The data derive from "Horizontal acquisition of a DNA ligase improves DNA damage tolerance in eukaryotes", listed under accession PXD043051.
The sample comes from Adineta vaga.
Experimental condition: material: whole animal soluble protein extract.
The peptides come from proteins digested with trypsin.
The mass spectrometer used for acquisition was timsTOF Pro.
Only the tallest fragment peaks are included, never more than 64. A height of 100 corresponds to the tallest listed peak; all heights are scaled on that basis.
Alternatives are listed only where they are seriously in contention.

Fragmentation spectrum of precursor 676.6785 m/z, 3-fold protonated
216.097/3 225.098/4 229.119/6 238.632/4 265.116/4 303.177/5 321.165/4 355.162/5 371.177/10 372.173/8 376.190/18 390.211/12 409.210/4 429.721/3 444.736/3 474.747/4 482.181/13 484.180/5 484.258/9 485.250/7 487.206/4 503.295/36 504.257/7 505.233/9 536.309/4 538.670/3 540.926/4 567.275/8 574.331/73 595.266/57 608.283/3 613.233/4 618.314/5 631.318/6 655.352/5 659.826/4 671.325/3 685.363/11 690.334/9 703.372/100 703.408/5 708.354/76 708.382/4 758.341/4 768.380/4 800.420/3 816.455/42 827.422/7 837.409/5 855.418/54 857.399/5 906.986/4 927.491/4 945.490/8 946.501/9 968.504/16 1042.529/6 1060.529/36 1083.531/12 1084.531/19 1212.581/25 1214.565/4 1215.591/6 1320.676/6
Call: HSPC[Carbamidomethyl]ILFIDEIEAISQR - 0.99
Modifications: carbamidomethylation on C4
Calculated mass: 2027.0146 Da
Mass error: -0.5 ppm
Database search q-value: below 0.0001
Order taken from the database: H1-S2, P3-C4, Q16-R17
Fragment assignments: 703.372 is y6, 708.354 is b6, 574.331 is y5, 595.266 is b5, 855.418 is b7, 816.455 is y7, 1060.529 is y9, 503.295 is y4, 1212.581 is b10, 376.190 is FID internal, 968.504 is b8, 482.181 is b4, 390.211 is y3, 1083.531 is b9, 685.363 is y6-18, 371.177 is PC[Carbamidomethyl]I internal, 505.233 is FIDE internal, 690.334 is b6-18, 946.501 is y8 iso1, 484.258 is PC[Carbamidomethyl]IL internal, 567.275 is a5, 945.490 is y8, 827.422 is a7, 1042.529 is y9-18, 1320.676 is y11, 229.119 is ID internal, 303.177 is y2, 837.409 is b7-18, 487.206 is DEIE internal, 225.098 is b2, 927.491 is y8-18, 708.382 is y12-18^2, 216.097 is SQ internal